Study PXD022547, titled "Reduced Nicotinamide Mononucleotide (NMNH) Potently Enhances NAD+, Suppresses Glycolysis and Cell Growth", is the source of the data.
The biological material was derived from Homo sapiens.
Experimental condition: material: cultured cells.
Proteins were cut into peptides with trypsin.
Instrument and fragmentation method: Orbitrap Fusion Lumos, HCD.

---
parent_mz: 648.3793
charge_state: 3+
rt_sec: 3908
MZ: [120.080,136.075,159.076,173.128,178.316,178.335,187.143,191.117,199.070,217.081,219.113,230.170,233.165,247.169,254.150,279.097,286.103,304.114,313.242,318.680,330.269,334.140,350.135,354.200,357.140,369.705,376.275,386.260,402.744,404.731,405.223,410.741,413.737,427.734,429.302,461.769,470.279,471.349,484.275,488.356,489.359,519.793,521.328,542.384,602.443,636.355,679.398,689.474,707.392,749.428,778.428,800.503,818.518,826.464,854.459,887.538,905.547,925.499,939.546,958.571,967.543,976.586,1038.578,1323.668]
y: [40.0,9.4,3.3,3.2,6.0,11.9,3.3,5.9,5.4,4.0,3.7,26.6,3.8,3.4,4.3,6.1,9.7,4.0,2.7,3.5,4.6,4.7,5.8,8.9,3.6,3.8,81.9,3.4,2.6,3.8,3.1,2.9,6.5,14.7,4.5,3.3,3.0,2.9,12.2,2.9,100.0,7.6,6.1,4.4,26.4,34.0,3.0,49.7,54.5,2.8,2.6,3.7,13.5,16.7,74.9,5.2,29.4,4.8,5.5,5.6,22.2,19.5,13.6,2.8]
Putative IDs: {"K(+229.16)YDAFLASESLIK(+229.16)": "95%", "(+229.16)-KYDAFLASESLIK(+229.16)": "5%"}
Too few site-determining ions to place the modification firmly.
Modifications: a TMT 6/10/11-plex tag on K1 and a TMT 6/10/11-plex tag on K13
Elemental formula: C85[13C]8H149N17[15N]2O25
Calculated mass: 1942.1181 Da
Explained intensity: 89%
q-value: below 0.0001
Source protein: Large ribosomal subunit protein uL1 (RPL10A, P62906)
Protein's organism: Homo sapiens
Peak assignments, taking the likeliest candidate:
ion	m/z
y1	376.275
y2	489.359
y3	602.443
y4	689.474
y5	818.518
y6	905.547
y7	976.586
b2	521.328
b3	636.355
b3^2+	318.680
b4	707.392
b4^2+	354.200
b5	854.459
b5^2+	427.734
b6	967.543
b6^2+	484.275
b7	1038.578
b7^2+	519.793
y2-18	471.349
y5-18	800.503
y6-18	887.538
y7-18	958.571
b10-18	1323.668
a1	330.269
a4	679.398
a5	826.464
a6	939.546
internal-AS	159.076
internal-AF-28	191.117
internal-SE-18	199.070
internal-SE	217.081
internal-AF	219.113
internal-YD	279.097
internal-SES-18	286.103
internal-SES	304.114
internal-DAF	334.140
internal-YDA	350.135
F immonium	120.080
Y immonium	136.075
cleaved tag	230.170